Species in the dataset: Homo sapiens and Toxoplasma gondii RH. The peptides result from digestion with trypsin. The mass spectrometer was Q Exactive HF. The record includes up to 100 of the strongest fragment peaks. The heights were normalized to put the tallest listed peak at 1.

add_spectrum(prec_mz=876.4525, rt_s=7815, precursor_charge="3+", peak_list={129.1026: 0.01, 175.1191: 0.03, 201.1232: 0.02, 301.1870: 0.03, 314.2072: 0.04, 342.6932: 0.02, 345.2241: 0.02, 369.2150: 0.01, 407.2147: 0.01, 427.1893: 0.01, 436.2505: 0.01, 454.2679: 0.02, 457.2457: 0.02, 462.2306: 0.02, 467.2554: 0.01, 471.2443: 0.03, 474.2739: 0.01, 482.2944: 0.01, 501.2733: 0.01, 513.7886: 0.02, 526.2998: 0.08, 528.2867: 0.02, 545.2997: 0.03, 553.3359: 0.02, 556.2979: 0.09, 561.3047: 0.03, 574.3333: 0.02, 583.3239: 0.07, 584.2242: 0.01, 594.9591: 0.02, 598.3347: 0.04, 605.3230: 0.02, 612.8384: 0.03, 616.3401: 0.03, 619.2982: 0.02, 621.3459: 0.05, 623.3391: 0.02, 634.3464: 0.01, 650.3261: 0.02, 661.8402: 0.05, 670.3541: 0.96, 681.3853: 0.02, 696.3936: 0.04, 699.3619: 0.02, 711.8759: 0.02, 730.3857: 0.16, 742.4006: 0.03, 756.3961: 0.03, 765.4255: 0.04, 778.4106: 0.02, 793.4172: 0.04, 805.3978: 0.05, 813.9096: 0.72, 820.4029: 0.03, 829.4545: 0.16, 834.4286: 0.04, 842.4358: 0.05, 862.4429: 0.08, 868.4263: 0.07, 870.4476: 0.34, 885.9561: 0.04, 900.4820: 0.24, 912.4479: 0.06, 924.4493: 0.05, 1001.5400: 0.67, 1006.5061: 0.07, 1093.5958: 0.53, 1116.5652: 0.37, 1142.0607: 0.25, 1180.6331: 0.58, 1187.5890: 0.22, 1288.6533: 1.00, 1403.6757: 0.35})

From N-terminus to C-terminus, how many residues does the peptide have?
Peptide length = 24 residues.

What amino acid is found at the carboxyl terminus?
Arginine, written R.

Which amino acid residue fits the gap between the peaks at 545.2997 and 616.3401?
A residue mass of 71.0371, that of alanine (A), matches the observed gap of 71.0404.

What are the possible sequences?
RRELEEQLGIDTADTAVNAAEVAR (confidence 99%)

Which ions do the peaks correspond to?
175.1191,y1
345.2241,y3
545.2997,y5
616.3401,y6
730.3857,y7
829.4545,y8
900.4820,y9
1001.5400,y10
501.2733,y10²⁺
1116.5652,y11
1288.6533,y13
1403.6757,y14
342.6932,b5²⁺
407.2147,b6²⁺
471.2443,b7²⁺
556.2979,b9²⁺
612.8384,b10²⁺
670.3541,b11²⁺
756.3961,b13²⁺
813.9096,b14²⁺
1006.5061,b18²⁺
1142.0607,b21²⁺
457.2457,y4-NH3
598.3347,y6-H2O
924.4493,b7-NH3
661.8402,b11-NH3²⁺
711.8759,b12-H2O²⁺
805.3978,b14-NH3²⁺
870.4476,precursor-H2O³⁺